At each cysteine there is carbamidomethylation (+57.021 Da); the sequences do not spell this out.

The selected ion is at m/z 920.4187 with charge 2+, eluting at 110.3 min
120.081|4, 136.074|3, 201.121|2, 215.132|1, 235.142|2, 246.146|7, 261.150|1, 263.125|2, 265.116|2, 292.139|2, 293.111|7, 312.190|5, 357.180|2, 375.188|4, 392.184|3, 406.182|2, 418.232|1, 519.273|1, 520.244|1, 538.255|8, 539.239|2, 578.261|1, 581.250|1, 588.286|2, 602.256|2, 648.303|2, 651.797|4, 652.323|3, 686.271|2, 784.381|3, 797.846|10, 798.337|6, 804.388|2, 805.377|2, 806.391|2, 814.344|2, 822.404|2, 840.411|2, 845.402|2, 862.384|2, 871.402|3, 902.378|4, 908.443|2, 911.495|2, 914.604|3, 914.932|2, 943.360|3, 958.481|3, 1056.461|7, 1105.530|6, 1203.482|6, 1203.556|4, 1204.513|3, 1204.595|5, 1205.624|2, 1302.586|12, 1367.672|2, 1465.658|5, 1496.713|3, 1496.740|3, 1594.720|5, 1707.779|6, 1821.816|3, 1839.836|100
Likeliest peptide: GAS(ph)PGHVQELFVYEIN
Conf.: 0.99
PTMs: phosphorylation on S3
Share of listed intensity explained: 70%
Backbone bonds with an ion: 8 of 15
Observed mass: 1838.823 Da
What each peak is: immonium F (120.08), immonium Y (136.07), y2 (246.15), internal PGH (292.14), y3-H2O (357.18), y3 (375.19), internal VYE (392.18), y4-H2O (520.24), y4 (538.26), b7-H3PO4 (588.29), b11 2+ (602.26), b12 2+ (651.80), b7 (686.27), y6 (784.38), b14 2+ (797.85), b9-H3PO4 (845.40), b9 (943.36), b10-H3PO4 (958.48), b10 (1056.46), b11-H3PO4 (1105.53), b12-H3PO4 (1204.60), b12 (1302.59), b13-H3PO4 (1367.67), b13 (1465.66), b14-H3PO4 (1496.71), b14 (1594.72), b15 (1707.78), prec (1839.84)

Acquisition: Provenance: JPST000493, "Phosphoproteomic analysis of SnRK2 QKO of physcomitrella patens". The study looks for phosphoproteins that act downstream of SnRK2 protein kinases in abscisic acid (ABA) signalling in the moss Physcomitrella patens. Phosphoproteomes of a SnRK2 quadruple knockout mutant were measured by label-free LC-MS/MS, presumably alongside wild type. Experimental condition: organism: Physcomitrella patens. For digestion, trypsin was used. Measurements were performed with TripleTOF 5600 as the instrument.